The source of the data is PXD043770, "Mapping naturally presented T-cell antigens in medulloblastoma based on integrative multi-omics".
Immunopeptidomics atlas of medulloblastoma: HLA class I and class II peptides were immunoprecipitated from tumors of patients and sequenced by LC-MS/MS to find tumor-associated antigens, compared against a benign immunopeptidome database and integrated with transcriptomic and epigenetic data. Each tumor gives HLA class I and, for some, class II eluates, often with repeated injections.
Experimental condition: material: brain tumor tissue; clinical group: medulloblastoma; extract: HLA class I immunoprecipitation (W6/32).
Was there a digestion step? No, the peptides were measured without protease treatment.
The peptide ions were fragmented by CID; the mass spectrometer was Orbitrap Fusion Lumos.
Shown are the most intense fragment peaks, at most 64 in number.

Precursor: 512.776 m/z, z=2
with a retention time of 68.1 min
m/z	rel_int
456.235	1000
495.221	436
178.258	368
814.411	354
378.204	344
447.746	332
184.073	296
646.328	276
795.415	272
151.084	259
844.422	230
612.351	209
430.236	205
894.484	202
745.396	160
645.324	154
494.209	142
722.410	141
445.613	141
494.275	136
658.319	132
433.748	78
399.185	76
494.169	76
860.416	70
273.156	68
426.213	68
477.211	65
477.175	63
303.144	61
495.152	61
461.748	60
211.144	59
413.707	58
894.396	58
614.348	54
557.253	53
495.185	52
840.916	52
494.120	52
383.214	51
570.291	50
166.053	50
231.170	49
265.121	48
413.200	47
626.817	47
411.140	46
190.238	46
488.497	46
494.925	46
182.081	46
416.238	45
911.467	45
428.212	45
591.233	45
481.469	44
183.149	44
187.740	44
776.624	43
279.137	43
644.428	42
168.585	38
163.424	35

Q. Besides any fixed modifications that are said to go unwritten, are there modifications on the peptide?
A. No modifications to list.

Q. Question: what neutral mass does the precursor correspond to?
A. Evaluating 2 × (m/z − 1.00728) gives 1023.537 Da.

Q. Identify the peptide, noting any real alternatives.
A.
  LPSDVPLHF - firm

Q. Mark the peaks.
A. 183.149: a2, 211.144: b2, 303.144: y2, 399.185: internal-PSDV, 413.200: b4, 430.236: b8++, 456.235: y8++, 612.351: y5, 722.410: b7, 814.411: y7, 911.467: y8

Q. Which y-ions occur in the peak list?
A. y2, y5, y7 and y8.

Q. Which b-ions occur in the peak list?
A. b2, b4, b7 and b8.

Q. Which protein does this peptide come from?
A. KAT8 regulatory NSL complex subunit 1-like protein (KANSL1L, A0AUZ9), residues 638 to 646.

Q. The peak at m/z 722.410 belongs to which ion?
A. The peak at m/z 722.410 is b7: the first 7 residues (LPSDVPL), charge 1+.